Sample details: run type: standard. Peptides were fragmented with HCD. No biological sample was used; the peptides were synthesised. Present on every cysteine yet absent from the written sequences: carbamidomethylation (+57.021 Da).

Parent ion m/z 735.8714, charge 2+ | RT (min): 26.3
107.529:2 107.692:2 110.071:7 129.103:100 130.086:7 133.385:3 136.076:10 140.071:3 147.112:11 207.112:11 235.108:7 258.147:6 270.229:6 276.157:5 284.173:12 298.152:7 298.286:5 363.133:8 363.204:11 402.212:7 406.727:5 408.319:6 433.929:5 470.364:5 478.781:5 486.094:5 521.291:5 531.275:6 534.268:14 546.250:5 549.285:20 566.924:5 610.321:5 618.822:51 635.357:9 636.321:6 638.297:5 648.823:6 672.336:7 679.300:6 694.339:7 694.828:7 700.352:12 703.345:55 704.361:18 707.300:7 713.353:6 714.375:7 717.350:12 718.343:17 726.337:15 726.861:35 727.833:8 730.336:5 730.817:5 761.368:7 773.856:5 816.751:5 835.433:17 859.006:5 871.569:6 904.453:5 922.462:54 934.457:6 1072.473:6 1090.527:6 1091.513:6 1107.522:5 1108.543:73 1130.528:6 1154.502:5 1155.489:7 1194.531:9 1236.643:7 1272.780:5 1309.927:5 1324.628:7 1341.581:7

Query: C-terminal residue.
K, that is, lysine.

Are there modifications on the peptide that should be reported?
The answer is no.

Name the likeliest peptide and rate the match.
1. AYKWSSTLSYHK [99%]

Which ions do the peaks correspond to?
mz,ion
147.112,y1
284.173,y2
534.268,y4
835.433,y7
922.462,y8
1108.543,y9
1236.643,y10
618.822,y10++
700.352,y11++
235.108,b2
363.204,b3
549.285,b4
636.321,b5
1324.628,b11
129.103,y1-H2O
130.086,y1-NH3
904.453,y8-H2O
1090.527,y9-H2O
1091.513,y9-NH3
531.275,b4-H2O
207.112,a2
521.291,a4
726.861,p-H2O++
402.212,int(KWS)
110.071,Imm-H
136.076,Imm-Y

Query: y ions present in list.
y1, y2, y4, y7, y8, y9, y10 and y11.

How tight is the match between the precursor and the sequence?
The calculated m/z comes out at 735.8724, for an error of -1.4 ppm.

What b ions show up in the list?
b2, b3, b4, b5 and b11.

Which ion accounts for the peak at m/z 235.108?
The ion b2 gives the peak at m/z 235.108; it corresponds to the first 2 residues (AY), charge 1+.